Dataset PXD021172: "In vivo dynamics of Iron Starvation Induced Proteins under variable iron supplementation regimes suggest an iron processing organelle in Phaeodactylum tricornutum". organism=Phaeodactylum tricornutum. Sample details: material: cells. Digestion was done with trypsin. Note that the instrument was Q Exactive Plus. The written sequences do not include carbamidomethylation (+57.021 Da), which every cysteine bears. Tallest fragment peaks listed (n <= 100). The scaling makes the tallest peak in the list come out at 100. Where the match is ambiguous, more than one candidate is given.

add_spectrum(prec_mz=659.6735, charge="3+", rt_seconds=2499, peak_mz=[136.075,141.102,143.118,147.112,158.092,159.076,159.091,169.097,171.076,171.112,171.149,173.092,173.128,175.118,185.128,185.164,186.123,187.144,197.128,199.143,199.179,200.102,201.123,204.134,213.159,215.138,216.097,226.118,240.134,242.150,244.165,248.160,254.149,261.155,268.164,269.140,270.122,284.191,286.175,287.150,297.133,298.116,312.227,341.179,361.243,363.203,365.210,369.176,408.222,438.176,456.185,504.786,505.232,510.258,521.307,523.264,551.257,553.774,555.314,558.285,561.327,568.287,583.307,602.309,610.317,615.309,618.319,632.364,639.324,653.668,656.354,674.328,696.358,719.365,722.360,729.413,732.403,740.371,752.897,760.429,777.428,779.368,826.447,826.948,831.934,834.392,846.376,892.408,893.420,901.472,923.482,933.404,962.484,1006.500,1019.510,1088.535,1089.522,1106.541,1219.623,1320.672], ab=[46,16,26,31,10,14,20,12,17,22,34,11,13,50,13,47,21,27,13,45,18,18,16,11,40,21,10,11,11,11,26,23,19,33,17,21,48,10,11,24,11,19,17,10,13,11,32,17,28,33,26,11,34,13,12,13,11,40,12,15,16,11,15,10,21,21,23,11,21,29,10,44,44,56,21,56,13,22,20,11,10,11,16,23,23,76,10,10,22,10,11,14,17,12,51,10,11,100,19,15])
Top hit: QWGTLATISGKDTISNER (0.99)
Modified residues: none
Explained intensity: 38%
Cleavages seen: 13 of 17
Source protein: Early light induced protein (LHL1, B7FNY6)
Identified fragments: 175.118 is y1+ +R, 505.232 is y4+ +SNE, 618.319 is y5+ +I, 719.365 is y6+ +T, 834.392 is y7+ +D, 962.484 is y8+ +K, 1019.510 is y9+ +G, 510.258 is y9++, 1106.541 is y10+ +S, 553.774 is y10++, 1219.623 is y11+ +I, 610.317 is y11++, 1320.672 is y12+ +T, 696.358 is y13++ +A, 752.897 is y14++ +L, 831.934 is y16++ +GT, 158.092 is y1-NH3+, 1088.535 is y10-H2O+, 1089.522 is y10-NH3+, 297.133 is b2-H2O+, 298.116 is b2-NH3+, 456.185 is b4-NH3+, 568.287 is b5-H2O+, 639.324 is b6-H2O+, 740.371 is b7-H2O+, 287.150 is a2+, 653.668 is prec-H2O+++, 268.164 is int. TLA-H2O, 286.175 is int. TLA, 159.091 is immonium W